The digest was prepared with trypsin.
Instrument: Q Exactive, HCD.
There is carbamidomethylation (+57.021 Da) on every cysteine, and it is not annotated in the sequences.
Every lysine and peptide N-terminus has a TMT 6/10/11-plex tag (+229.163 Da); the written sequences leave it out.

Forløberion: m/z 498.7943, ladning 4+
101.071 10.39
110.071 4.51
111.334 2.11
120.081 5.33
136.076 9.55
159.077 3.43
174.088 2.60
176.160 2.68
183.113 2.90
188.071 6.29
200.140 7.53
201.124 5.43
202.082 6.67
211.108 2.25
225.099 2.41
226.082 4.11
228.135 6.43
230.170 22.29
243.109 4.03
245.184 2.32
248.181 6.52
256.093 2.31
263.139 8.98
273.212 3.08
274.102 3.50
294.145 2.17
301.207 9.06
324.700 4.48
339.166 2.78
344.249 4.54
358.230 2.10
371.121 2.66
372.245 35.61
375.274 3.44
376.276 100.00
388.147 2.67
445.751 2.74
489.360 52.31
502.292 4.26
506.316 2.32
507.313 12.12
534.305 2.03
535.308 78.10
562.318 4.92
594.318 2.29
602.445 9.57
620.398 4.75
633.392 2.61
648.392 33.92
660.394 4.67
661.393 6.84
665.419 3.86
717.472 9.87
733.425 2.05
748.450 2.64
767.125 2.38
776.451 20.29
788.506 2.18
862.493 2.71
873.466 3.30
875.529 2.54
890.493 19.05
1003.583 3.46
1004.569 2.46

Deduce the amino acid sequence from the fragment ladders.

The neutral mass of the precursor (m/z 498.7943, 4+) is 1991.148 Da.

y series, reading in from the C-terminus, initial value water plus a proton (19.018):
y1 376.276: +357.258 = K(+229.16)
y2 489.360: +113.084 = L/I
y3 602.445: +113.085 = L/I
y4 717.472: +115.027 = D
y5 788.506: +71.034 = A
From the final y ion to the whole peptide (MH+): 1203.65 = a gap, not read here

b ions, from the N-terminus, starting at a proton (1.007):
b1 301.207: +300.200 = A with the terminal +229.16
b2 372.245: +71.038 = A
b3 535.308: +163.063 = Y
b4 648.392: +113.084 = L/I
b5 776.451: +128.059 = Q
b6 890.493: +114.042 = N
b7 1003.583: +113.090 = L/I

b 1003.583 plus y 788.506 differs from the neutral mass plus two protons by 201.07 = a gap that may be N + S (this step gives no order)

Combined: AAYLQNL[201.07 Da]ADLLK. These steps give only the mass of each gap. Each L may be isoleucine.

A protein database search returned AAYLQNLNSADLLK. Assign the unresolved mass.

NS weighs 201.075, for the gap of 201.07.
Its calculated mass is 1991.146 Da, and the precursor gives 1991.148.

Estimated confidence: 99%
Fragment annotation: 376.276 -> y1, 535.308 -> b3, 489.360 -> y2, 372.245 -> b2, 648.392 -> b4, 230.170 -> intact tag, 776.451 -> b5, 890.493 -> b6, 507.313 -> a3, 101.071 -> Q immonium, 717.472 -> y4, 602.445 -> y3, 136.076 -> Y immonium, 301.207 -> b1, 200.140 -> int. NL-CO, 202.082 -> int. NS, 228.135 -> int. NL, 620.398 -> a4, 344.249 -> a2, 243.109 -> int. QN, 274.102 -> int. SAD, 1003.583 -> b7, 159.077 -> int. SA, 873.466 -> b6-NH3, 273.212 -> a1, 862.493 -> a6, 388.147 -> int. NSAD, 174.088 -> int. NS-CO, 245.184 -> y2++, 256.093 -> int. SAD-H2O, 788.506 -> y5